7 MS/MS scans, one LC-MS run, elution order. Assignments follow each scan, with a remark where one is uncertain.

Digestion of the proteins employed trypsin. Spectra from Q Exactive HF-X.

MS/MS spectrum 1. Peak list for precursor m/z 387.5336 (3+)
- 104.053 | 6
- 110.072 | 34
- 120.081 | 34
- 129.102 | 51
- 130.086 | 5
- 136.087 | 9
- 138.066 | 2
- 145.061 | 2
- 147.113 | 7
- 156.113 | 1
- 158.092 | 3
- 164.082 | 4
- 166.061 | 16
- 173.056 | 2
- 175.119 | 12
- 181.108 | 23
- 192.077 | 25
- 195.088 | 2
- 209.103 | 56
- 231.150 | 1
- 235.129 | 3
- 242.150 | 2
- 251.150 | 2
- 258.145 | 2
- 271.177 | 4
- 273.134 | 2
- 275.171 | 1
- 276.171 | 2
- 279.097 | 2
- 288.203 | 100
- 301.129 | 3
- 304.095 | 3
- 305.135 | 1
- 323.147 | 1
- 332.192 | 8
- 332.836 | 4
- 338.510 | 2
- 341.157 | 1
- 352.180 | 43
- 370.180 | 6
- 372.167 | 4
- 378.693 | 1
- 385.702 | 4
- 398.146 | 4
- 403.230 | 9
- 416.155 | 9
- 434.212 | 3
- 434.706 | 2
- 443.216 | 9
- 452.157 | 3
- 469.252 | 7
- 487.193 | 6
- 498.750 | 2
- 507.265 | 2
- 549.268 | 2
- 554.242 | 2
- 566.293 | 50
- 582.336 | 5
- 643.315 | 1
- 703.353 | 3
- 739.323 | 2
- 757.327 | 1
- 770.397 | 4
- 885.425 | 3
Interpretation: FKN(deam)GMLHGQK (prob. 0.98)
Peak annotations: {"129.102": "y1-H2O", "120.081": "imm. F", "110.072": "imm. H", "443.216": "y8++", "332.192": "y3", "469.252": "y4", "147.113": "y1", "104.053": "imm. M", "582.336": "y5", "130.086": "y1-NH3", "385.702": "y7++", "770.397": "y7", "235.129": "y4++", "885.425": "y8", "304.095": "int N(deam)GM", "507.265": "y9++", "258.145": "y2-NH3", "276.171": "b2", "338.510": "y9+++", "498.750": "y9-NH3++", "434.706": "b8-H2O++", "275.171": "y2", "323.147": "int HGQ"}

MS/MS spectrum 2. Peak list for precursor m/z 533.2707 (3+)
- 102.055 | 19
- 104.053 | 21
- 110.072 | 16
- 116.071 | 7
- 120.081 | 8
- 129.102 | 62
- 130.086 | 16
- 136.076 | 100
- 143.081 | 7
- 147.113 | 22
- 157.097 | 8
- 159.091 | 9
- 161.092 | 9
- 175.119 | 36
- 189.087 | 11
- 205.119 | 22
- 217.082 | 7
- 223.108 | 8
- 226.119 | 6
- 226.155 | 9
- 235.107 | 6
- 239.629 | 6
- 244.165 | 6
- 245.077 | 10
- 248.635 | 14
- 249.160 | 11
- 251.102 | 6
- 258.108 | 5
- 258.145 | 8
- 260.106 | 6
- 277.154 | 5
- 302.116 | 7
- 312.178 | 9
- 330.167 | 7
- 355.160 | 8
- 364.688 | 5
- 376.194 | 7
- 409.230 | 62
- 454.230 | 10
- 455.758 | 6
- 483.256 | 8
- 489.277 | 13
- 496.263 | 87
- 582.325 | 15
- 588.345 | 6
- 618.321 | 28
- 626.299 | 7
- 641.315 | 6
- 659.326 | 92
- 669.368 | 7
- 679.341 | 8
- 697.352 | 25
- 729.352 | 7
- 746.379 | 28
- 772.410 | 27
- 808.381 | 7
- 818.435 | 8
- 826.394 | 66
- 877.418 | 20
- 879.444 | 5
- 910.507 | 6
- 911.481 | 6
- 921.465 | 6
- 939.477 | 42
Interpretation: KPQEVN(deam)ELYSPHR (prob. 0.99)
Peak annotations: {"136.076": "imm. Y", "659.326": "y5", "496.263": "y4", "826.394": "b7", "409.230": "y3", "939.477": "b8", "175.119": "y1", "772.410": "y6", "697.352": "b6", "205.119": "y3++", "102.055": "imm. E", "110.072": "imm. H", "582.325": "b5", "248.635": "y4++", "249.160": "int LY-CO", "454.230": "int PQEV", "245.077": "int N(deam)E", "312.178": "y2", "226.155": "b2", "355.160": "int PQE", "223.108": "int YS-CO", "679.341": "b6-H2O", "483.256": "b4", "330.167": "y5++", "217.082": "int N(deam)E-CO", "808.381": "b7-H2O", "251.102": "int YS", "911.481": "a8", "641.315": "y5-H2O", "226.119": "int PQ", "239.629": "y4-H2O++", "921.465": "b8-H2O", "258.108": "int QE", "277.154": "int LY"}

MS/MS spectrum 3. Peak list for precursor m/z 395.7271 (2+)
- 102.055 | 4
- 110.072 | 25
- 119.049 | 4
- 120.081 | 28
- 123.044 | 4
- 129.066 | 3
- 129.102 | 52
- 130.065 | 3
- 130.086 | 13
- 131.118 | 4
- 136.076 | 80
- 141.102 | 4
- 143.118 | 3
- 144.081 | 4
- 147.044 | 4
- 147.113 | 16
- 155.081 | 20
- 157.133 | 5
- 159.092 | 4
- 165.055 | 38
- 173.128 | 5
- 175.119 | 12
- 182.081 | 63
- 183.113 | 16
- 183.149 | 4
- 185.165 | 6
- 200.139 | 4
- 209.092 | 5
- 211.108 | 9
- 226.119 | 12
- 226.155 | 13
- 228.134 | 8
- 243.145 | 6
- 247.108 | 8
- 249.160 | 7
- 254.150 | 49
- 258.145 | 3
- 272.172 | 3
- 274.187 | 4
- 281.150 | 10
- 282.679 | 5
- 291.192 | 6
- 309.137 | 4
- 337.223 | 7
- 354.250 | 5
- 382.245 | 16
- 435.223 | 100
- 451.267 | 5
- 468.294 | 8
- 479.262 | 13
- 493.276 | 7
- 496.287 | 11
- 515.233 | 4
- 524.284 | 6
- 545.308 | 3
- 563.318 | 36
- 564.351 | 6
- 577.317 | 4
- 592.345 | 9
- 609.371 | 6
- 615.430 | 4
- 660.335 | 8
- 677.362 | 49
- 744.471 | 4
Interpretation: LNKPGVY (prob. 0.98)
Peak annotations: {"435.223": "y4", "136.076": "imm. Y", "182.081": "y1", "677.362": "y6", "254.150": "int PGV", "563.318": "y5", "155.081": "int PG", "382.245": "int KPGV", "226.155": "int KP", "281.150": "y2", "211.108": "b2-NH3", "592.345": "b6-NH3", "660.335": "y6-NH3", "228.134": "b2", "493.276": "b5-NH3", "243.145": "int NK", "609.371": "b6", "200.139": "a2"}

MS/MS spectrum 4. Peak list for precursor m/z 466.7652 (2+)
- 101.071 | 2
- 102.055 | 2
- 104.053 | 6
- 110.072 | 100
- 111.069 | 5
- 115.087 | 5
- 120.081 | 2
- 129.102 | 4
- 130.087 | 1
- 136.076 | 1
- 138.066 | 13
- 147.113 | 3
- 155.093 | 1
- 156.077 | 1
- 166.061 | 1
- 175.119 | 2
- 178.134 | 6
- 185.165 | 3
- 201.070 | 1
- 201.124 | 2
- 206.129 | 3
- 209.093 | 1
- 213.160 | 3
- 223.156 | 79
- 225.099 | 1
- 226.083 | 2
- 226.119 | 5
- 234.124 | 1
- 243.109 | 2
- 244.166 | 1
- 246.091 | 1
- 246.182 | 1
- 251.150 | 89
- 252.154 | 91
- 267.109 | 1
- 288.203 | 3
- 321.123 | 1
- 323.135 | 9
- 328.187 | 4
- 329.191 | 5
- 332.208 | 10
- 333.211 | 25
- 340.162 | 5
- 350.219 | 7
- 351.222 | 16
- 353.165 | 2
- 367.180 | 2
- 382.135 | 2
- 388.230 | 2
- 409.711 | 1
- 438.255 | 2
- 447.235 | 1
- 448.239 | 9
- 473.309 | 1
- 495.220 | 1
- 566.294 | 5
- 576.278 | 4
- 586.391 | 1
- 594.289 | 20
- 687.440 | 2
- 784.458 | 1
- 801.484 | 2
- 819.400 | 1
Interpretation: MNTINLVK (prob. 0.90)
Peak annotations: {"104.053": "imm. M", "129.102": "y1-H2O", "147.113": "y1", "687.440": "y6", "801.484": "y7", "130.087": "y1-NH3", "473.309": "y4", "784.458": "y7-NH3", "246.091": "b2", "246.182": "y2", "586.391": "y5"}

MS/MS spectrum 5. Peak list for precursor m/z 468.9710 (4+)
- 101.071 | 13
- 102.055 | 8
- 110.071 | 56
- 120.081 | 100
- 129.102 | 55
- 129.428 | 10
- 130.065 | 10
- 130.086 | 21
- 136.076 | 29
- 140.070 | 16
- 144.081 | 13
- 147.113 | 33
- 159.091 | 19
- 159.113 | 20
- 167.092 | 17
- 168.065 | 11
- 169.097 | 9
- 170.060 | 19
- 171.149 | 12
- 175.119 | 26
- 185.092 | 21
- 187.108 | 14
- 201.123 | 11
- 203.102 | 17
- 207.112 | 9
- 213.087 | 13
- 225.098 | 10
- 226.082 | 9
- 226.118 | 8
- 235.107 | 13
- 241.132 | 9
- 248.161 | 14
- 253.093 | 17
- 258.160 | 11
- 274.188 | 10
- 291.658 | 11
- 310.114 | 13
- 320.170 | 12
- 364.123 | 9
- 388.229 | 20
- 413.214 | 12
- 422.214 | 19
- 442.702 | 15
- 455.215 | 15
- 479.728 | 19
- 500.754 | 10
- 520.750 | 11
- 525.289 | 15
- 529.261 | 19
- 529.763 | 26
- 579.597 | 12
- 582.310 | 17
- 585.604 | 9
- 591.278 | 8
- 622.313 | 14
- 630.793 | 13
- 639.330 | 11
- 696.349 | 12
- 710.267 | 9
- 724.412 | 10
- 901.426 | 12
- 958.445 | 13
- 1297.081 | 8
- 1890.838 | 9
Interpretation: TEDHFSVVDFNH(cam)NVR (prob. 0.70)
Peak annotations: {"120.081": "imm. F", "110.071": "imm. H", "175.119": "y1", "388.229": "y3", "422.214": "y6++", "529.261": "y8++", "479.728": "y7++", "203.102": "a2", "582.310": "y4", "622.313": "y10++", "958.445": "y7", "213.087": "b2-H2O", "696.349": "y5", "291.658": "y4++", "520.750": "y8-NH3++", "274.188": "y2", "102.055": "imm. E", "591.278": "y14+++"}

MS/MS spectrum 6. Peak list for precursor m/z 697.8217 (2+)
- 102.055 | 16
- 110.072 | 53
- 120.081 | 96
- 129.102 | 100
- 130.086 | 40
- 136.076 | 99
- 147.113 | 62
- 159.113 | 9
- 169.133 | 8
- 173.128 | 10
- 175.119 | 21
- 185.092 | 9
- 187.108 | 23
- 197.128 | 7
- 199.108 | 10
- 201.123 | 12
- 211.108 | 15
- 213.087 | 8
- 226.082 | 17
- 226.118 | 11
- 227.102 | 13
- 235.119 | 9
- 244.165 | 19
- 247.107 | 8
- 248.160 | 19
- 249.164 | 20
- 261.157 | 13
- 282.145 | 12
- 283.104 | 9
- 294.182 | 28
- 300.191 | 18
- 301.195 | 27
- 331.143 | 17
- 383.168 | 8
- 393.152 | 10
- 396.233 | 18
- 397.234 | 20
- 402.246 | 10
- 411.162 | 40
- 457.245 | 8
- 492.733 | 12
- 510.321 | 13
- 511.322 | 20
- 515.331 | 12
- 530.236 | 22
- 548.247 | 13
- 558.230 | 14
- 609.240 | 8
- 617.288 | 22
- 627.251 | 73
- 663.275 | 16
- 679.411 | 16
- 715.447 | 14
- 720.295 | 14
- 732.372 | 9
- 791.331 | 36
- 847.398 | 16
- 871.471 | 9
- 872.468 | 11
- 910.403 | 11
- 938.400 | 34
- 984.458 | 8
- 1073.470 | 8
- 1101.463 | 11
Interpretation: LN(-nh3)AEHDGAFYFK (prob. 0.75)
Peak annotations: {"129.102": "y1-H2O", "136.076": "imm. Y", "120.081": "imm. F", "147.113": "y1", "110.072": "imm. H", "130.086": "y1-NH3", "791.331": "b8", "938.400": "b9", "294.182": "y2", "530.236": "b5-H2O", "102.055": "imm. E", "847.398": "y7", "663.275": "b6", "211.108": "b2", "720.295": "b7", "548.247": "b5", "492.733": "y8++", "282.145": "b3", "1101.463": "b10", "910.403": "a9", "732.372": "y6", "457.245": "y3", "984.458": "y8", "1073.470": "a10"}

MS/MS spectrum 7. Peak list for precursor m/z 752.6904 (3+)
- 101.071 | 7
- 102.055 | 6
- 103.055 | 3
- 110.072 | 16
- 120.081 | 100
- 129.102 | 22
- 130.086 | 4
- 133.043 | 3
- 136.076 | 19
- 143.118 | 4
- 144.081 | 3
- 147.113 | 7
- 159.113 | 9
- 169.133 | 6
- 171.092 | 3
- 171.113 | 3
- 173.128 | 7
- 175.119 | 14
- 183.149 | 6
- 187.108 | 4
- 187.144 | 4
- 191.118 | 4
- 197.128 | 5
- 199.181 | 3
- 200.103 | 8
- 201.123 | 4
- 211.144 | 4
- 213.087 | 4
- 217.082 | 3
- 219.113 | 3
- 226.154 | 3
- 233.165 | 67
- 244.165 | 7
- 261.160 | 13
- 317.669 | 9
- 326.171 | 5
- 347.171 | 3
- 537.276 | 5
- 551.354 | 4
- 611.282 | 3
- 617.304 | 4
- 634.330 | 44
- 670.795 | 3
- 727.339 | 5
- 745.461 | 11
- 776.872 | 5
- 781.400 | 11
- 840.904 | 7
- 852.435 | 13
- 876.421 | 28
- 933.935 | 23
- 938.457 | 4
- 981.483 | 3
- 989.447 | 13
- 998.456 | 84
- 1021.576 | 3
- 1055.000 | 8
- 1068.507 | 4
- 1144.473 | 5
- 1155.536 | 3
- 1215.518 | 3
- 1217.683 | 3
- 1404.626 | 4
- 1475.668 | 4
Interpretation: unassigned